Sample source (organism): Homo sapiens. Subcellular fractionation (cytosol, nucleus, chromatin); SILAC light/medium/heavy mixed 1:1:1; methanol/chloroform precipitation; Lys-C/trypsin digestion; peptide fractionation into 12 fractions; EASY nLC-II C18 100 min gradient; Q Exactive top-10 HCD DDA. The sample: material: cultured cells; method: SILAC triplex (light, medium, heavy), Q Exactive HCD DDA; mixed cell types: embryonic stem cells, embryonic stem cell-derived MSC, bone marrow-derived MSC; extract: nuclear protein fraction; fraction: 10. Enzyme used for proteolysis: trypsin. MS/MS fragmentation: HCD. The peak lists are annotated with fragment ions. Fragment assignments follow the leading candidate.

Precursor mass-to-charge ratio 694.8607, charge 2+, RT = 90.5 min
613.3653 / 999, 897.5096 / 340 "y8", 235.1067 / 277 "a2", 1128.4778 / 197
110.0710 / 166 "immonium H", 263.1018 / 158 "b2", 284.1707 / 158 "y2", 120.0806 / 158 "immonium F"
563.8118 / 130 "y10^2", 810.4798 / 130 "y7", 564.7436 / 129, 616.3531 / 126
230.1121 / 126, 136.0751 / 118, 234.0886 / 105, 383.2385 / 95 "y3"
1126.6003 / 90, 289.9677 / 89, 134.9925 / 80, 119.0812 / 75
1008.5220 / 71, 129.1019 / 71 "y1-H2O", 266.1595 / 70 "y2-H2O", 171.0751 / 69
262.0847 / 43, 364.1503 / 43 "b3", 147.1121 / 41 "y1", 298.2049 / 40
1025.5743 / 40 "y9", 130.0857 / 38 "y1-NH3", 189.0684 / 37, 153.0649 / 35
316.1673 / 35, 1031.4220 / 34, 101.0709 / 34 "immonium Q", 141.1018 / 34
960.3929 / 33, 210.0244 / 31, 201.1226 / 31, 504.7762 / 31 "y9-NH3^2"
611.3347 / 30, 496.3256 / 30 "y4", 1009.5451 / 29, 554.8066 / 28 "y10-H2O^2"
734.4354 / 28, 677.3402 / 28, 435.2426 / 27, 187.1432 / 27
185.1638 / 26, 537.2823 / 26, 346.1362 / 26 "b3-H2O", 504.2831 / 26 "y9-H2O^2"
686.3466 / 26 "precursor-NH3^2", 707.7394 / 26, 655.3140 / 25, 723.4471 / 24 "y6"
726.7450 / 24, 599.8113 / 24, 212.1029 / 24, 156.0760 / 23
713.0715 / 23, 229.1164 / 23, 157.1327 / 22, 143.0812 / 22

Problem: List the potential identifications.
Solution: {"N[Deamidated]FTQSSNLIVHK": "high"}

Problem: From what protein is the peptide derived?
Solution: Zinc finger protein 195 (ZNF195, O14628), residues 530 to 541.